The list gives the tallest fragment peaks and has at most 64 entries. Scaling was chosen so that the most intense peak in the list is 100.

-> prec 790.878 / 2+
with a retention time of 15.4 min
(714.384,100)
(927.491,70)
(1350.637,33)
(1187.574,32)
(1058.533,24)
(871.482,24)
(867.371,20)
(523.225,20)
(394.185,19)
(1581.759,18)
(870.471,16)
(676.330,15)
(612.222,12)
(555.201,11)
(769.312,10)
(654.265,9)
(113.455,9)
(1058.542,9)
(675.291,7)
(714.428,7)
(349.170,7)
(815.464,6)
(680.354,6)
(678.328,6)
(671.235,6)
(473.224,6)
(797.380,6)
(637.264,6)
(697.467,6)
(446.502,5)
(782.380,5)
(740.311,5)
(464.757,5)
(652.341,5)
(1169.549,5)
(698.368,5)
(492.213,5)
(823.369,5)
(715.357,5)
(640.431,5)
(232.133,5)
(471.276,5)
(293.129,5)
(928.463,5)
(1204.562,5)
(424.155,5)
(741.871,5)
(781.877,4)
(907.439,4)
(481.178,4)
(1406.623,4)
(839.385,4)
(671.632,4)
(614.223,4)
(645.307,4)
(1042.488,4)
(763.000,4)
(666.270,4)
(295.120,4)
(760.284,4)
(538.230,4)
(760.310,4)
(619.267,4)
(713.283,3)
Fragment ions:
| m/z | ion |
|---|---|
| 714.384 | y(6) |
| 870.471 | y(8) +GV |
| 927.491 | y(9) +G |
| 1058.533 | y(10) +M |
| 1187.574 | y(11) +E |
| 1350.637 | y(12) +Y |
| 394.185 | b(3) +VMY |
| 523.225 | b(4) +E |
| 654.265 | b(5) +M |
| 867.371 | b(8) +GGV |
| 1406.623 | b(13) |
| 839.385 | a(8) |
| 781.877 | p-18(2+) |
| 424.155 | MYE internal |
| 481.178 | YEMG internal |
| 782.380 | p-18(2+) M+1 |
First choice: VMYEMGGVPEELAR - 0.99
Calculated mass: 1579.7375 Da | Backbone bonds with an ion: 7 of 13 | Measured neutral mass: 1579.741 Da

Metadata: Sample details: organism: Vibrio parahaemolyticus; strain: RIMD2210633. Digestion protease: trypsin.